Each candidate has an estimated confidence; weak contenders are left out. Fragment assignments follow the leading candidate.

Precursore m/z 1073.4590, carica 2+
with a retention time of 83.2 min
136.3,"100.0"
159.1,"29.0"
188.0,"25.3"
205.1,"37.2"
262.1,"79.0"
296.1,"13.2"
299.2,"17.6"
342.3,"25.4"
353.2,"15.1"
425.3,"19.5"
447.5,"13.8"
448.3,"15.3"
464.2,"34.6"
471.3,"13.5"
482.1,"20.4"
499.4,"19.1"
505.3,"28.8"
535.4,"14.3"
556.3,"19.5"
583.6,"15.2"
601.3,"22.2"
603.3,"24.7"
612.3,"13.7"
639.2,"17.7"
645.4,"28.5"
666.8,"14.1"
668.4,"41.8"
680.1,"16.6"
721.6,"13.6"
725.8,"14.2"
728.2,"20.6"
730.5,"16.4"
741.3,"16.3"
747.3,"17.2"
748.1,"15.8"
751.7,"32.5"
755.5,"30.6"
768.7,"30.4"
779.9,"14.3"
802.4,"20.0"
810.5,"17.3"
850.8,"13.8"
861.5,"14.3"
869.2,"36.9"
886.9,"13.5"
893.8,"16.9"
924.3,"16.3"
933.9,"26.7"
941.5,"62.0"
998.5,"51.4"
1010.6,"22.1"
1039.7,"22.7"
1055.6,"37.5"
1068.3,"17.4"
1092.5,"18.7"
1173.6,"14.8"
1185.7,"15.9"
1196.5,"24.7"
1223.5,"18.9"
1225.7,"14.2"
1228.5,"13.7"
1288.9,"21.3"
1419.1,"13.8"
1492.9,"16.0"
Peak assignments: 205.1 (y1+); 262.1 (y2+); 425.3 (y3+); 645.4 (y5+); 448.3 (b4+); 505.3 (b5+); 668.4 (b6+); 755.5 (b7+); 941.5 (b8+); 998.5 (b9+); 1055.6 (b10+); 1223.5 (b12+); 612.3 (b12++); 751.7 (b14++); 861.5 (b16++); 464.2 (y4-H2O+); 136.3 (Imm-Y); 159.1 (Imm-W)
Leading candidate: RAYGGYSWGGPAYDYGYGW
Estimated confidence: 99%
Modified residues: none; Elemental formula: C103H124N24O28; Calculated mass: 2144.9017 Da; Error: +0.8 ppm; Share of listed intensity explained: 44%; Bond coverage: 12 of 18; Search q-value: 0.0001; Organism: Methylorubrum extorquens; Observed mass: 2144.903 Da

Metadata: Organism of origin: Methylorubrum extorquens PA1. Sample conditions: strain: PA1; material: bacterial cells; setting: in planta (Arabidopsis thaliana phyllosphere). Proteolytic enzyme: trypsin. For these measurements the instrument was Orbitrap Fusion and fragmentation was done by HCD. Fragment masses are of low resolution, good to about 0.5 m/z.